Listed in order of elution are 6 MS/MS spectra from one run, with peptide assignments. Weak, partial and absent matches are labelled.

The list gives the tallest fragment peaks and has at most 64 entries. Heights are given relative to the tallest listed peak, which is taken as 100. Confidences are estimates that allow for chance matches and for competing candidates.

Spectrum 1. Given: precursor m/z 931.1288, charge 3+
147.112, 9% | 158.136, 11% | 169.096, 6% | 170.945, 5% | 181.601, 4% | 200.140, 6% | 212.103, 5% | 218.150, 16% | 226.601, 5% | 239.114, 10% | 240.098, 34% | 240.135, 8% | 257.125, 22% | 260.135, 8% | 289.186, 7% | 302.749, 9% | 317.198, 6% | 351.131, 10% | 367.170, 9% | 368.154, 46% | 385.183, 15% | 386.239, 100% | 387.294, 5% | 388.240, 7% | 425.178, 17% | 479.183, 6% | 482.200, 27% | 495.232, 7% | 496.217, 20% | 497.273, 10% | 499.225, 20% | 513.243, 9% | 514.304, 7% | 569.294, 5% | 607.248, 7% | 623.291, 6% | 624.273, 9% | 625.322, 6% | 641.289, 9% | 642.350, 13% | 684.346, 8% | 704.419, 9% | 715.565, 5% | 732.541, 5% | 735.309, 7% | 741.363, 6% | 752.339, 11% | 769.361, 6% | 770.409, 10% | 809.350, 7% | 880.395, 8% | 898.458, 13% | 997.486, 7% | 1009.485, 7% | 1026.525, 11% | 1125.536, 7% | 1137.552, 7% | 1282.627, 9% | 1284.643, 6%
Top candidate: QQQQQQQQQQQQQAQAKPASGGLAR
Probability correct: 0.60
Close rivals: -
Ions assigned: 257.125 = b2, 385.183 = b3, 513.243 = b4, 769.361 = b6, 239.114 = b2-H2O, 240.098 = b2-NH3, 367.170 = b3-H2O, 368.154 = b3-NH3, 495.232 = b4-H2O, 496.217 = b4-NH3, 623.291 = b5-H2O, 624.273 = b5-NH3, 752.339 = b6-NH3, 880.395 = b7-NH3, 741.363 = a6

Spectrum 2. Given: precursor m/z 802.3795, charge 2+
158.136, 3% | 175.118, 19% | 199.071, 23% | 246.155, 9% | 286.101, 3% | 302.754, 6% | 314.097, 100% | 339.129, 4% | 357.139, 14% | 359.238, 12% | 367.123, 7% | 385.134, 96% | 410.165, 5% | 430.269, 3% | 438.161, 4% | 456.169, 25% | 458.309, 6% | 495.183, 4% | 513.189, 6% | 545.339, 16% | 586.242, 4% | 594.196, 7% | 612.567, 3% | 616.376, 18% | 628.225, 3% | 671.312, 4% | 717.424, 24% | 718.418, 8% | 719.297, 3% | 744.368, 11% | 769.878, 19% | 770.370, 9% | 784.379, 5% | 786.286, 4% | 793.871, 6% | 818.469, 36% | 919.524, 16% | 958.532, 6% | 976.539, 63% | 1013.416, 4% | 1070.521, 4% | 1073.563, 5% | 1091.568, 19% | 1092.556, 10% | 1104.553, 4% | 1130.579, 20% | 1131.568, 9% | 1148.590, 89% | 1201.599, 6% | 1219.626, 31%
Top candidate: TN[Ammonia-loss]DAAGDGTTTASVLAR
Probability correct: 0.75
Close rivals: -
Ions assigned: 175.118 = y1, 246.155 = y2, 359.238 = y3, 458.309 = y4, 545.339 = y5, 616.376 = y6, 717.424 = y7, 818.469 = y8, 919.524 = y9, 976.539 = y10, 1091.568 = y11, 1148.590 = y12, 1219.626 = y13, 199.071 = b2, 314.097 = b3, 385.134 = b4, 456.169 = b5, 513.189 = b6, 628.225 = b7, 786.286 = b9, 958.532 = y10-H2O, 1073.563 = y11-H2O, 1130.579 = y12-H2O, 1131.568 = y12-NH3, 1201.599 = y13-H2O, 367.123 = b4-H2O, 438.161 = b5-H2O, 495.183 = b6-H2O, 286.101 = a3, 357.139 = a4, 793.871 = prec-NH3++

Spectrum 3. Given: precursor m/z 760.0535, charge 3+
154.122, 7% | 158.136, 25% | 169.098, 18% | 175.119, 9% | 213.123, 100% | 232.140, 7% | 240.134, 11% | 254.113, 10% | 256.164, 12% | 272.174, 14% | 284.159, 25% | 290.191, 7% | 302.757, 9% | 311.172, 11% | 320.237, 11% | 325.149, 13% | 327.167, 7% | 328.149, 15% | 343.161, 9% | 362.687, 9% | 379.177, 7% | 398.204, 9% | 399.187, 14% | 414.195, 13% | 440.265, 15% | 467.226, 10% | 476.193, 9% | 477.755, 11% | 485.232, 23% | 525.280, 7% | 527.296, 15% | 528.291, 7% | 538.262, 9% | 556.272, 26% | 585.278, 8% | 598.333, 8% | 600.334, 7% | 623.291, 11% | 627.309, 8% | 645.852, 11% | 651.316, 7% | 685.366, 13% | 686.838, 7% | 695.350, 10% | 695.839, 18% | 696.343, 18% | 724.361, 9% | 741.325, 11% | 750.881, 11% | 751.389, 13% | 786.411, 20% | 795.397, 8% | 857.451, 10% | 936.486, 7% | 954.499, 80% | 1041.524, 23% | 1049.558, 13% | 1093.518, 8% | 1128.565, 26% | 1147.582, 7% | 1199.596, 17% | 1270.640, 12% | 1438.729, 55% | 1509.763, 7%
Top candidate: AAAPSSAAAAPAAASSAPTSASPAPRA
Probability correct: 0.70
Close rivals: AAAPSSAAAAPAAASSPATSASPAPRA - 0.05
Ions assigned, assuming the first: 598.333 = y6, 857.451 = y9, 954.499 = y10, 477.755 = y10++, 1199.596 = y13, 1270.640 = y14, 1509.763 = y17, 311.172 = b4, 398.204 = b5, 485.232 = b6, 556.272 = b7, 627.309 = b8, 936.486 = y10-H2O, 467.226 = b6-H2O, 538.262 = b7-H2O, 240.134 = internal AAP, 327.167 = internal AAPS, 343.161 = internal APSS, 414.195 = internal PSSAA

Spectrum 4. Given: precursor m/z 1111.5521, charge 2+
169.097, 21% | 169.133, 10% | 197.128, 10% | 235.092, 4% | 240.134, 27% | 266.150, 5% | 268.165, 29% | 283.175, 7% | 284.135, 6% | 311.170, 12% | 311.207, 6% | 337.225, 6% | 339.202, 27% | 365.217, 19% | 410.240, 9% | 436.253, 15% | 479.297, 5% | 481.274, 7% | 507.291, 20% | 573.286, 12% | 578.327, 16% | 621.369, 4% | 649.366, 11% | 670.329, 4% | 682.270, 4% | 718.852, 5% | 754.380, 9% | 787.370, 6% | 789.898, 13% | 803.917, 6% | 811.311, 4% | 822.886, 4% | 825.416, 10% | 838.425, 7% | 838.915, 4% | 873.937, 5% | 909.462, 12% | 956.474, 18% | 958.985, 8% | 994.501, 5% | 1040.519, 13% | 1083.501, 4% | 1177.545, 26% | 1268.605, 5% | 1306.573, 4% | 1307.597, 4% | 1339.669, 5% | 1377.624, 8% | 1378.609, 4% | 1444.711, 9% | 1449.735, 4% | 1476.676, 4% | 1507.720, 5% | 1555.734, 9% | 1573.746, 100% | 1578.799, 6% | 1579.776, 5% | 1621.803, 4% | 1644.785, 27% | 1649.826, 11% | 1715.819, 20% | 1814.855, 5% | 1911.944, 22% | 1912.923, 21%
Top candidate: AAPAPVAAPVAEPVAVEAPAVASE, carrying a calcium ion in place of two protons (+37.947 Da) at an undetermined site
Probability correct: 0.90
Close rivals: -
Ions assigned: 235.092 = y2, 573.286 = y6, 811.311 = y8, 1177.545 = y12, 1306.573 = y13, 1377.624 = y14, 1476.676 = y15, 1573.746 = y16, 1644.785 = y17, 1715.819 = y18, 1814.855 = y19, 1911.944 = y20, 240.134 = b3, 311.170 = b4, 507.291 = b6, 578.327 = b7, 649.366 = b8, 1578.799 = b17, 1649.826 = b18, 1555.734 = y16-H2O, 283.175 = a4, 479.297 = a6, 621.369 = a8, 169.097 = internal AP, 169.133 = internal PV-CO, 197.128 = internal PV, 266.150 = internal PAP, 268.165 = internal APV, 339.202 = internal APVA, 365.217 = internal PAPV, 436.253 = internal PAPVA

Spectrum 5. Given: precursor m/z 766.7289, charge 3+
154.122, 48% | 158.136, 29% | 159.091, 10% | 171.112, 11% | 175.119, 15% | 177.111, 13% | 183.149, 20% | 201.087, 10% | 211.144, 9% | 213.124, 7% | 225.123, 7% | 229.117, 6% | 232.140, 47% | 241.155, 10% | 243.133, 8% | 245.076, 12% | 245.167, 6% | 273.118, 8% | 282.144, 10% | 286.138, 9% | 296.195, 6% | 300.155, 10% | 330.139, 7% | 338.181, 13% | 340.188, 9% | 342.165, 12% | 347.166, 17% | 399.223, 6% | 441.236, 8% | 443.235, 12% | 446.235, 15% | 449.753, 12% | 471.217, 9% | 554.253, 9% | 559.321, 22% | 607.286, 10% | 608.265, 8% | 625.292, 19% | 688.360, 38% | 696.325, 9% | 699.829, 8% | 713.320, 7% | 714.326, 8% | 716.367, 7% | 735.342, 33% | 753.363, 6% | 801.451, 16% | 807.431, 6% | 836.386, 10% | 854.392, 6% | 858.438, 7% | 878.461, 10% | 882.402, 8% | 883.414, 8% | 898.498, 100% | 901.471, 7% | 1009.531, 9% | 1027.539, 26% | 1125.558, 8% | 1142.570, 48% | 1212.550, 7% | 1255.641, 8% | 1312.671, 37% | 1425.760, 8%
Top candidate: VEGAASAAAAAAAAAAAAAAAAAAAAEGR isolated at M+2
Probability correct: 0.60
Close rivals: MENRPQAKSGGLDLLEELAAR - 0.15
Ions assigned, assuming the first: 175.119 = y1, 232.140 = y2, 716.367 = y8, 858.438 = y10, 229.117 = b2, 286.138 = b3, 1125.558 = y14-NH3

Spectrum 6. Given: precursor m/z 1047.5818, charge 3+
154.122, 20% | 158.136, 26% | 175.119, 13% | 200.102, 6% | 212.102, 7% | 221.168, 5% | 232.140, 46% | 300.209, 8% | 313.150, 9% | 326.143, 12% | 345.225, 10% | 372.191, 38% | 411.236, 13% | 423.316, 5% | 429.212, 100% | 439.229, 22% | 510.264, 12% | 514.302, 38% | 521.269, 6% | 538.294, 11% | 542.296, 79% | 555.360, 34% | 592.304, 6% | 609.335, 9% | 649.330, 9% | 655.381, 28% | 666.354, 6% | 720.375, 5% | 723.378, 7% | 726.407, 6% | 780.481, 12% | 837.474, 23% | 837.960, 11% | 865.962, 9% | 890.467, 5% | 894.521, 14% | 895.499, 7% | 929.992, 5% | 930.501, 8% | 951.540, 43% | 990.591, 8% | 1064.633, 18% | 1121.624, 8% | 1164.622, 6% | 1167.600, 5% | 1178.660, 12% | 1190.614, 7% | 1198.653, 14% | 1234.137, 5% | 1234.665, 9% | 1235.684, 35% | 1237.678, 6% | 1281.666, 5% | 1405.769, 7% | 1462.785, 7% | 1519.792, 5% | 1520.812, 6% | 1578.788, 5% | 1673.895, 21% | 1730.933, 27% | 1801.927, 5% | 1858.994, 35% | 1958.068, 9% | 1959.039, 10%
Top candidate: QLFGLIAPNNLVGAGPGGGGLGGGLGGGPQPLIGR isolated at M+2
Probability correct: 0.55
Close rivals: Q[Deamidated]LFGLIAPNNLVGAGPGGGGLGGGLGGGPQPLIGR isolated at M+1 - 0.35
Ions assigned, assuming the first: 175.119 = y1, 232.140 = y2, 345.225 = y3, 555.360 = y5, 780.481 = y7, 894.521 = y9, 951.540 = y10, 1064.633 = y11, 1121.624 = y12, 1178.660 = y13, 1235.684 = y14, 1405.769 = y16, 1462.785 = y17, 1673.895 = y20, 837.474 = y20++, 1730.933 = y21, 865.962 = y21++, 1858.994 = y23, 929.992 = y23++, 1958.068 = y24, 1198.653 = y28++, 372.191 = b3-NH3, 429.212 = b4-NH3, 542.296 = b5-NH3, 655.381 = b6-NH3, 726.407 = b7-NH3, 1164.622 = b11-NH3, 212.102 = internal PN, 439.229 = internal PNNL, 538.294 = internal PNNLV, 930.501 = y23++ M+1

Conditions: Source organism: Chlamydomonas reinhardtii. Conditions of this sample: material: cells; extract: N-terminal peptides enriched by strong cation exchange; mix: wild type (light label) and metacaspase mutant (heavy label). Proteins were subjected to digestion with trypsin. Note that the data were acquired on Q Exactive HF with HCD fragmentation.